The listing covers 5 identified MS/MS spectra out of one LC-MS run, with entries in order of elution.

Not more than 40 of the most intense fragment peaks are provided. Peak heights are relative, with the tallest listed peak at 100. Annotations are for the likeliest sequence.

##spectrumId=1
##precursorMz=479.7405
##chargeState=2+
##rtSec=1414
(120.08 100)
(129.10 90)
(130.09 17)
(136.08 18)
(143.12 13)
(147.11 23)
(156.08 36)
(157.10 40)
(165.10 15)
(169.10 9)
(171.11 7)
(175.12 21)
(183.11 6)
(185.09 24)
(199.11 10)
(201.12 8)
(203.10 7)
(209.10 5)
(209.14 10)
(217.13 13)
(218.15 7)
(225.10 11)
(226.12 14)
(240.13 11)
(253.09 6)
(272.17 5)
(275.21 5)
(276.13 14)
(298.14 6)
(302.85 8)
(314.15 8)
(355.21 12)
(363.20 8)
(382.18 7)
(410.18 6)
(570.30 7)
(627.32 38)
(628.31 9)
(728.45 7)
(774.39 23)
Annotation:
147.11 y1
218.15 y2
355.21 y3
570.30 y6
627.32 y7
774.39 y8
185.09 b2
129.10 y1-H2O
130.09 y1-NH3
201.12 y2-NH3
314.15 b3-H2O
157.10 a2
209.10 int HA
225.10 int SH
120.08 immonium F
Interpretation: SPFGGASHAK
ID confidence: 99%
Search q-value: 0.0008

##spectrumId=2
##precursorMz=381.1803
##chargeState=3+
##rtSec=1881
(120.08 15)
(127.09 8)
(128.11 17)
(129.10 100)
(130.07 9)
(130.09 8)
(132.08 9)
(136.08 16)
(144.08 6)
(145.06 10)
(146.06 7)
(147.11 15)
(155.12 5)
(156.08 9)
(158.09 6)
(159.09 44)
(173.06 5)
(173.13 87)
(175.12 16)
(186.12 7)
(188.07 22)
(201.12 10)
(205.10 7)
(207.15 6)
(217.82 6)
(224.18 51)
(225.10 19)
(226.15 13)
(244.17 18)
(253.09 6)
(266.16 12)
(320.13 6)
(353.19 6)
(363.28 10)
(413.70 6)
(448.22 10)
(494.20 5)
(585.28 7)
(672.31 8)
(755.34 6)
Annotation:
205.10 y1
320.13 y2
448.22 y3
585.28 y4
672.31 y5
413.70 y7^2+
201.12 b2
173.13 a2
353.19 int SHK
159.09 immonium W
Interpretation: TVDGPSHKDW
ID confidence: 98%
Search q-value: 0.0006

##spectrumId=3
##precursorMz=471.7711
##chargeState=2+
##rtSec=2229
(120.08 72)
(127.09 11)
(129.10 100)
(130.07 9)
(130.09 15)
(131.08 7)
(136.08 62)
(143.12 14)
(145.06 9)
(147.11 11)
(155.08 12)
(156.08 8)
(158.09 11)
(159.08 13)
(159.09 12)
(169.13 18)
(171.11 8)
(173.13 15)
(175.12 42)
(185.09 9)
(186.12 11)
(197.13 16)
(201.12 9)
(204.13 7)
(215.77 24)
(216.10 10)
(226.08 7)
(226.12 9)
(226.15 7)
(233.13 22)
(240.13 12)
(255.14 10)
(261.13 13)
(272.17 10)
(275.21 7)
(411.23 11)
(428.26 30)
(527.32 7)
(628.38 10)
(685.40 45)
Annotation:
175.12 y1
428.26 y4
628.38 y6
685.40 y7
145.06 b2
158.09 y1-NH3
411.23 y4-NH3
240.13 b3-H2O
Interpretation: SGIGTVPVGR
ID confidence: 99%
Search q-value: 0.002

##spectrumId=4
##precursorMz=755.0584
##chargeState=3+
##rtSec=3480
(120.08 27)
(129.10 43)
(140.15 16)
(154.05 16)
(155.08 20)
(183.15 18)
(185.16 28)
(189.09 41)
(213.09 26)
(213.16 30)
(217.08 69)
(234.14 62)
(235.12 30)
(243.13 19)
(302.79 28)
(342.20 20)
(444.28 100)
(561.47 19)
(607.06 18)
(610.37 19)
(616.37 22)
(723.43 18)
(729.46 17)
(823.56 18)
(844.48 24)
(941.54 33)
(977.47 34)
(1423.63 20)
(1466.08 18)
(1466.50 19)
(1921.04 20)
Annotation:
234.14 y2
444.28 y4
616.37 y6
729.46 y7
844.48 y8
941.54 y9
217.08 b2
977.47 b9
129.10 y1-H2O
189.09 a2
155.08 int GP
213.09 int PD
235.12 int PH
243.13 int EL
120.08 immonium F
Interpretation: SELEPHINGPFTPDLATPISK
ID confidence: 90%
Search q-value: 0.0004

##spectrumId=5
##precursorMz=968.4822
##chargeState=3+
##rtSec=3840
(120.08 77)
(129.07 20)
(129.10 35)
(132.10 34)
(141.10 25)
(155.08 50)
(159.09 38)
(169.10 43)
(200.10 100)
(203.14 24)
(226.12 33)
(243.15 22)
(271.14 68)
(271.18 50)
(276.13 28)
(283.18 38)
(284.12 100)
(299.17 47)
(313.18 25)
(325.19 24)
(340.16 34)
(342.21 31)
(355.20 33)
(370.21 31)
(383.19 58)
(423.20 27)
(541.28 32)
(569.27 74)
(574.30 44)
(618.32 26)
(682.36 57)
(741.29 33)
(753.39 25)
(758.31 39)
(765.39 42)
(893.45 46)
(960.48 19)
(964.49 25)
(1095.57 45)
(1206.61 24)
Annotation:
132.10 y1
203.14 y2
129.07 b2
200.10 b3
299.17 b4
370.21 b5
313.18 y3-H2O
1206.61 y11-H2O
271.18 a4
342.21 a5
226.12 int PAG
283.18 int PGK
284.12 int PAD
340.16 int PAGN
383.19 int PADV
569.27 int PADVW
618.32 int PGKTSF
682.36 int PADVWI
120.08 immonium F
159.09 immonium W
Interpretation: AGAVAPADVWIPAGNTGMEPGKTSFFQAL
ID confidence: 90%
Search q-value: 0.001

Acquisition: Trypsin shaving of the conidial surface of four Aspergillus species (A. fumigatus, A. fischeri, A. oerlinghausenensis, A. lentulus) in resting and swollen (4 h germinated) conidia. The aim is to find surface proteins unique to A. fumigatus. Three biological replicates per species. The sample: material: conidial surface peptides (trypsin shaving); medium: potato dextrose agar. Digestion of the proteins employed trypsin. Which instrument? Q Exactive HF.